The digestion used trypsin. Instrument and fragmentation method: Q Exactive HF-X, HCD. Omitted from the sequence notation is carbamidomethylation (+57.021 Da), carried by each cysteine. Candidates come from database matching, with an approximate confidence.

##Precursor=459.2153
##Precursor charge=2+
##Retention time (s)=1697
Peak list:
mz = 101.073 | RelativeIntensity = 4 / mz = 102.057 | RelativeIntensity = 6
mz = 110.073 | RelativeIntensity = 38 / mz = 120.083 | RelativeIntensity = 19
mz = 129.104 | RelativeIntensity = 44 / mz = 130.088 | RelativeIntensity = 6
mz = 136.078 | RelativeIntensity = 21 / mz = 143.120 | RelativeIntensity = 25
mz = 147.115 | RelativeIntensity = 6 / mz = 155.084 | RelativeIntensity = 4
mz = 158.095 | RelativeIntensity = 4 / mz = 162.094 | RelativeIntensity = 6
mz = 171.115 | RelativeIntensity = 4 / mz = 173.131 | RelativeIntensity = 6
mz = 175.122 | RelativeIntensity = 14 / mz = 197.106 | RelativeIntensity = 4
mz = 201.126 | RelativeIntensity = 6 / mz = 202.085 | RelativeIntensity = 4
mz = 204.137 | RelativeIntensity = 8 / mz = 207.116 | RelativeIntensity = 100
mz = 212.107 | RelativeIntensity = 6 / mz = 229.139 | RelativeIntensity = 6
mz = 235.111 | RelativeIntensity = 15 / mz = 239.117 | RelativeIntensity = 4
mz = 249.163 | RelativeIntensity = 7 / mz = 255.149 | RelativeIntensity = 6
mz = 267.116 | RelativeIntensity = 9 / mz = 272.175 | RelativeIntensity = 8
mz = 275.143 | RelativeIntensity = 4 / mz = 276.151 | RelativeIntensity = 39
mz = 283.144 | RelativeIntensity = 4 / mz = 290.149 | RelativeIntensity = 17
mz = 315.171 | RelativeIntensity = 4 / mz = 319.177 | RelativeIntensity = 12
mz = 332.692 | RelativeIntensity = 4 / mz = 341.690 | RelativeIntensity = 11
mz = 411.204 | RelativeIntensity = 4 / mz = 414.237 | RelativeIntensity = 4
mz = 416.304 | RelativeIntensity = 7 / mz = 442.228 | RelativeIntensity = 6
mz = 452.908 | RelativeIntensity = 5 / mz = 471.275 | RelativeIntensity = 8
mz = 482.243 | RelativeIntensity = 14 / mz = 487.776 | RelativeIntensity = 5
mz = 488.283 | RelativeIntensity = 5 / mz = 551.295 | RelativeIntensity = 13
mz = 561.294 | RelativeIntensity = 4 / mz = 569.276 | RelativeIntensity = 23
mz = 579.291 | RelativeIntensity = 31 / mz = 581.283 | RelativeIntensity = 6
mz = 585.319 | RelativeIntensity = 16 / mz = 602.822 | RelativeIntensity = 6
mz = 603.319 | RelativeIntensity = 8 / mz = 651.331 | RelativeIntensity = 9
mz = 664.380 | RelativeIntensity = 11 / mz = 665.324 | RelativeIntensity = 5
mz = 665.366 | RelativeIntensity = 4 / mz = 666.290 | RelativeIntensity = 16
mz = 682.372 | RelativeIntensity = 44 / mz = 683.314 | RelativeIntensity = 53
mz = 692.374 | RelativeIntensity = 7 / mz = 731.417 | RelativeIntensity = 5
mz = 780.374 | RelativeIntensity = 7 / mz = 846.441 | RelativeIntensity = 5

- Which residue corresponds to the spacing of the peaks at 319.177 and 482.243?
  A gap of 163.066 fits tyrosine (Y), residue mass 163.063.

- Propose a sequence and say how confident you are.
  SFNSYGSR, near certain, 99%

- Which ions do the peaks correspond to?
  a2 = 207.116; y5 = 569.276; immonium Y = 136.078; immonium F = 120.083; y6-NH3 = 666.290; b2 = 235.111; y1 = 175.122; y4 = 482.243; y3 = 319.177; y1-NH3 = 158.095

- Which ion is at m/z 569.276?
  The ion y5 gives the peak at m/z 569.276; it corresponds to the last 5 residues (SYGSR), charge 1+.

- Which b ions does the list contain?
  b2.

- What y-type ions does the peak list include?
  y1, y3, y4 and y5.